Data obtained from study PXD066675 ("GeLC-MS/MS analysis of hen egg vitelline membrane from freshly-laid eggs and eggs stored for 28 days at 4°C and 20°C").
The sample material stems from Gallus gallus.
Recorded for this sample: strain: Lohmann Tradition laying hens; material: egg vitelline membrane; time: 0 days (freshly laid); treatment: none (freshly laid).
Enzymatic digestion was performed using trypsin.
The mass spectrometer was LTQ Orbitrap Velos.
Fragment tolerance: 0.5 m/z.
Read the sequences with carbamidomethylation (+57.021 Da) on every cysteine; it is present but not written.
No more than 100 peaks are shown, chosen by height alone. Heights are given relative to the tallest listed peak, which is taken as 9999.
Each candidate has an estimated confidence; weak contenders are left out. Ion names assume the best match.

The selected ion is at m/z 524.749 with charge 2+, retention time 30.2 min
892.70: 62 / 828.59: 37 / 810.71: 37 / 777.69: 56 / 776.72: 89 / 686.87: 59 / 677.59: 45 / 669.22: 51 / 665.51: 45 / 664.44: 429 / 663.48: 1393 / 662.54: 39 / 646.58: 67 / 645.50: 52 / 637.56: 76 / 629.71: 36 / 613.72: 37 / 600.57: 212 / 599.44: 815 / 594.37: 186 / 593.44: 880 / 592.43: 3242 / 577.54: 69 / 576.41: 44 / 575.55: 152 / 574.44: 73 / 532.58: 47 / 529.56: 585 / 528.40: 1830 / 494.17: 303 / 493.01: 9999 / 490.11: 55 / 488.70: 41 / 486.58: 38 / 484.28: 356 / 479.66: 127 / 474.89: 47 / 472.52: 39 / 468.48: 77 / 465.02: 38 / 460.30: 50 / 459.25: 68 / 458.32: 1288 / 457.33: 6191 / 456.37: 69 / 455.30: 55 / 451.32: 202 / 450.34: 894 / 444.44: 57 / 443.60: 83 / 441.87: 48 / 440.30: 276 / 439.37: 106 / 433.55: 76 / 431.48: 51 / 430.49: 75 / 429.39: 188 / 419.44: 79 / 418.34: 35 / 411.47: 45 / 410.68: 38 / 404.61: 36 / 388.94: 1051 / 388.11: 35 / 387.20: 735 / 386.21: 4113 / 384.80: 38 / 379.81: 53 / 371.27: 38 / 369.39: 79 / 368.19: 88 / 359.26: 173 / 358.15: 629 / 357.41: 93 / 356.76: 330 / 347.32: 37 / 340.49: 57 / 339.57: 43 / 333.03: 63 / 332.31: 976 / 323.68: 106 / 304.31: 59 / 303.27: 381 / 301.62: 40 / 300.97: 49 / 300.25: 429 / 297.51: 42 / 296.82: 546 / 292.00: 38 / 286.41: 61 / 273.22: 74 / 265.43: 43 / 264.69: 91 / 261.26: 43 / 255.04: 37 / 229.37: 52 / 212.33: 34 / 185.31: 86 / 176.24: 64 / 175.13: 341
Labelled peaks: nothing assigned
Call: unassigned
Observed mass: 1047.483 Da